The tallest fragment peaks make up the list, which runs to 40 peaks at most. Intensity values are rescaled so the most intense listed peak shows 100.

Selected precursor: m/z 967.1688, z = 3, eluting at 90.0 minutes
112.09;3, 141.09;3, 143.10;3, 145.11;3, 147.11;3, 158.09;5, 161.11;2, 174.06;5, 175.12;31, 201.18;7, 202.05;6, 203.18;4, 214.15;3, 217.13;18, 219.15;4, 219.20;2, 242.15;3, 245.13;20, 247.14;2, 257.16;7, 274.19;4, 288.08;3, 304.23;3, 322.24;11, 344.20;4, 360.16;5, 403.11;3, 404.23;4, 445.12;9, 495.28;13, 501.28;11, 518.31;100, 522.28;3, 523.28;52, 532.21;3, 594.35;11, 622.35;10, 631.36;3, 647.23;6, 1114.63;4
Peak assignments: 112.09 is imm R-17, 158.09 is y1-17, 175.12 is y1, 214.15 is int IQ-28, 217.13 is int PF-28, 219.15 is int FV-28, 242.15 is int IQ, 245.13 is int PF, 247.14 is int FV, 257.16 is y2-17, 274.19 is y2, 288.08 is int DGD, 344.20 is int VPF, 360.16 is int PFD, 403.11 is int DGDD, 404.23 is y3-17, 495.28 is a1, 518.31 is y4, 523.28 is b1, 532.21 is int PFDGD, 594.35 is a2, 622.35 is b2, 647.23 is int PFDGDD
Best hit: (itraq8)-W(diox)VPFDGDDIQLEFVRIDPFVR - 40%
Precursor neutral mass: 2898.485 Da

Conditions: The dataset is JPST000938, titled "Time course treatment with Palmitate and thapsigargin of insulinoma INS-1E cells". This sample is of Rattus rattus origin. The digest was prepared with trypsin. Fragmentation by HCD; spectra measured on LTQ Orbitrap Velos.